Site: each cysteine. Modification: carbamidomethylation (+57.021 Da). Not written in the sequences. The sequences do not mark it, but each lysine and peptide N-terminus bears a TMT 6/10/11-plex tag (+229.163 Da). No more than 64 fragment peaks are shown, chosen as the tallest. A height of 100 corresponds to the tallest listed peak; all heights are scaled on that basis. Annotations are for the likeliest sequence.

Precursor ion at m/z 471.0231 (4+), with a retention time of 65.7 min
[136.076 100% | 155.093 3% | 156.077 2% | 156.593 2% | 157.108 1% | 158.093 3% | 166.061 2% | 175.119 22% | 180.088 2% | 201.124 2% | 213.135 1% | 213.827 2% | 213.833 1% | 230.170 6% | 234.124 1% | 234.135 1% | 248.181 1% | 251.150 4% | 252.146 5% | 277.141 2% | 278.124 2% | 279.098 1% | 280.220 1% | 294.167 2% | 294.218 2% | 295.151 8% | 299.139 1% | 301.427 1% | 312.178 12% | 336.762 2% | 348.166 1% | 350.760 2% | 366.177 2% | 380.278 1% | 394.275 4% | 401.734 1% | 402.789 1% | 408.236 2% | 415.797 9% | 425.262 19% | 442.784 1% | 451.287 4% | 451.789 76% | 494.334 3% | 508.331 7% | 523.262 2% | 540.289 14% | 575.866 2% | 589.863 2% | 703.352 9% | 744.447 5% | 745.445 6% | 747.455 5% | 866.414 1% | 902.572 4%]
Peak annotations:
imm. Y	136.08
b4(2+)	451.79
y1	175.12
y3	425.26
y4	540.29
y2	312.18
y5	703.35
y2-NH3	295.15
b5(2+)	508.33
tag ion	230.17
b4	902.57
internal-IH	251.15
b3(2+)	394.28
y1-NH3	158.09
b1(2+)	294.22
internal-LS	201.12
internal-DIH	366.18
b6(2+)	589.86
y3-NH3	408.24
b2(2+)	350.76
y4-NH3	523.26
y2-H2O	294.17
y2(2+)	156.59
y1-H2O	157.11
y3(2+)	213.14
internal-YD	279.10
y6	866.41
b4-H2O(2+)	442.78
Interpretation: KLSDLYYDIHR (99%)
Monoisotopic mass: 1880.0562 Da | Backbone bonds with an ion: 10 of 10 | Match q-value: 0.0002 | Taxon: Mus musculus

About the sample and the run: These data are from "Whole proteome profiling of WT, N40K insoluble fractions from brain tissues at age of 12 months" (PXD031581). The sample comes from Mus musculus. Experimental condition: run type: fraction series; material: hippocampus; time: 12 months of age; extract: RIPA-insoluble fraction (8 M urea, 2% SDS); tmt mix: wild type and N40K transgenic; fraction: 25. Peptides were produced with trypsin as the protease. MS2 spectra: HCD, acquired on Q Exactive HF.